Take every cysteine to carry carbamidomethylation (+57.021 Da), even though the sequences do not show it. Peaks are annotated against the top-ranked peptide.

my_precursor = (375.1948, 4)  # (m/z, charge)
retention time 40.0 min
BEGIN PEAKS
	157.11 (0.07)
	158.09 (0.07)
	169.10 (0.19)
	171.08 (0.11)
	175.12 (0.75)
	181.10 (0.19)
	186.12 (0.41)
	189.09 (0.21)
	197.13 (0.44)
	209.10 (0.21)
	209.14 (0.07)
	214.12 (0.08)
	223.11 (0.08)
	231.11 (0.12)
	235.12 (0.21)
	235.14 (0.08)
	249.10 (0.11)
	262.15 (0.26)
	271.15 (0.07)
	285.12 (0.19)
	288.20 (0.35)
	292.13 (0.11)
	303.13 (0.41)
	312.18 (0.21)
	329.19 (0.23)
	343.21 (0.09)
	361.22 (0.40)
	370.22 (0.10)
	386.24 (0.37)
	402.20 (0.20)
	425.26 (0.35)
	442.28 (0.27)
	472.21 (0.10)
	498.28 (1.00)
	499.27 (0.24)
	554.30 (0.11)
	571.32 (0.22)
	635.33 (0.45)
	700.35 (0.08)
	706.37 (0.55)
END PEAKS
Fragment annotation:
175.12 y1
262.15 y2
361.22 y3
498.28 y4
635.33 y5
706.37 y6
189.09 b2
303.13 b3
402.20 b4
157.11 y1-H2O
158.09 y1-NH3
343.21 y3-H2O
171.08 b2-H2O
285.12 b3-H2O
186.12 int NV-CO
209.10 int AH
214.12 int NV
292.13 int YQ
Sequence: STNVVYQAHHVSR (almost certain)
PTMs: none; Calculated mass: 1496.7484 Da; Cleavages seen: 9 of 12; Precursor neutral mass: 1496.750 Da; Residues the ladder does not order: S1-T2, V5-Q7

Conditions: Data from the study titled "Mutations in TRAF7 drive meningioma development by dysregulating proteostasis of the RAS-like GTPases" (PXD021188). This one is from Homo sapiens. Digestion protease: trypsin. Mass spectrometer used: Q Exactive HF.